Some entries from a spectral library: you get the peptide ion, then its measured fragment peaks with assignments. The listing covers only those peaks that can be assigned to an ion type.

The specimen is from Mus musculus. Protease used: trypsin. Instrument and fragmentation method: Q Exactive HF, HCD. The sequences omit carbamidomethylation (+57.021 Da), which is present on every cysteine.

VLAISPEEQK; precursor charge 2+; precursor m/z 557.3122
129.103	0.80 = y1-H2O+
130.087	0.22 = y1-NH3+
147.113	0.18 = y1+
185.165	1.00 = a2+
213.160	0.74 = b2+
257.161	0.09 = y2-H2O+
258.145	0.34 = y2-NH3+
275.172	0.12 = y2+
284.197	0.24 = b3+
298.213	0.05 = internal-LAI
356.146	0.20 = internal-PEE
386.204	0.23 = y3-H2O+
404.215	0.05 = y3+
443.178	0.13 = internal-SPEE
533.257	0.07 = y4+
630.309	0.46 = y5+
717.344	0.39 = y6+
830.422	0.11 = y7+
901.464	0.33 = y8+
Match confidence: 99%

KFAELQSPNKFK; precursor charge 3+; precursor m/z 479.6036
120.081	0.39 = F immonium
129.103	1.00 = y1-H2O+
130.087	0.23 = y1-NH3+
147.113	0.25 = y1+
258.161	0.03 = b2-H2O+
259.145	0.05 = b2-NH3+
276.171	0.08 = b2+
294.182	0.11 = y2+
317.190	0.03 = y5++
330.182	0.05 = b3-NH3+
340.198	0.12 = internal-PNK
348.155	0.08 = internal-FAE
359.204	0.06 = b6++
422.277	0.07 = y3+
427.230	0.05 = internal-SPNK
458.240	0.05 = b4-H2O+
459.224	0.07 = b4-NH3+
476.252	0.11 = b4+
487.268	0.11 = internal-PNKF
536.318	0.04 = y4+
561.342	0.06 = a5+
571.324	0.05 = b5-H2O+
589.334	0.12 = b5+
633.373	0.24 = y5+
720.406	0.14 = y6+
831.437	0.05 = y7-NH3+
Match confidence: 99%

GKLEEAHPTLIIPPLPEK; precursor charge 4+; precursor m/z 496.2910
110.072	0.30 = H immonium
129.103	0.92 = y1-H2O+
130.087	0.33 = y1-NH3+
141.103	0.10 = b3-H2O++
147.113	0.55 = y1+
169.097	0.09 = b2-NH3+
186.124	0.32 = b2+
258.145	0.13 = y2-H2O+
276.156	0.06 = y2+
281.197	0.06 = b3-H2O+
299.208	0.09 = b3+
308.197	0.15 = internal-IPP
340.702	0.11 = y6++
373.209	1.00 = y3+
467.190	0.08 = internal-EEAH
473.244	0.16 = b9-H2O++
482.249	0.07 = b9++
538.792	0.10 = b10++
583.345	0.35 = y5+
680.399	0.50 = y6+
765.390	0.28 = b7+
1076.577	0.09 = b10+
Match confidence: 99%

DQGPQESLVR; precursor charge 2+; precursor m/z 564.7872
127.087	0.12 = internal-GP-CO
155.082	0.10 = internal-GP
158.093	0.11 = y1-NH3+
175.119	0.62 = y1+
186.087	0.03 = internal-QG
198.124	0.05 = internal-PQ-CO
216.098	0.03 = a2+
226.082	0.09 = b2-H2O+
226.119	0.20 = internal-PQ
227.067	0.22 = b2-NH3+
244.093	0.29 = b2+
257.161	0.08 = y2-NH3+
274.188	0.14 = y2+
283.103	0.04 = b3-H2O+
283.140	0.08 = internal-QGP
284.088	0.05 = b3-NH3+
301.114	0.05 = b3+
355.162	0.10 = internal-PQE
387.272	0.10 = y3+
406.219	0.05 = y7-NH3++
412.183	0.04 = internal-GPQE
474.304	0.52 = y4+
585.336	0.12 = y5-H2O+
603.347	0.42 = y5+
714.381	0.21 = y6-NH3+
731.406	0.23 = y6+
828.458	0.36 = y7+
867.470	0.04 = y8-H2O+
868.456	0.07 = y8-NH3+
885.480	1.00 = y8+
Match confidence: 99%

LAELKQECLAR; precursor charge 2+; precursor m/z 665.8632
112.087	0.06 = R-NH3 immonium
133.043	0.05 = C(cam) immonium
157.134	0.41 = a2+
158.093	0.07 = y1-NH3+
175.119	0.51 = y1+
185.129	0.70 = b2+
229.130	0.04 = y2-NH3+
246.156	0.09 = y2+
286.177	0.06 = a3+
314.171	0.55 = b3+
345.159	0.04 = internal-CLA
359.241	0.05 = y3+
427.256	0.06 = b4+
452.738	0.05 = y7++
502.244	0.05 = y4-NH3+
509.280	0.05 = y8++
519.271	0.33 = y4+
564.795	0.04 = y9-H2O++
600.318	0.05 = y10-H2O++
609.320	0.08 = y10++
630.302	0.04 = y5-H2O+
648.313	0.40 = y5+
758.362	0.08 = y6-H2O+
759.346	0.18 = y6-NH3+
776.373	1.00 = y6+
887.443	0.04 = y7-NH3+
904.469	0.76 = y7+
1017.552	0.27 = y8+
1146.596	0.21 = y9+
1217.635	0.04 = y10+
Match confidence: 99%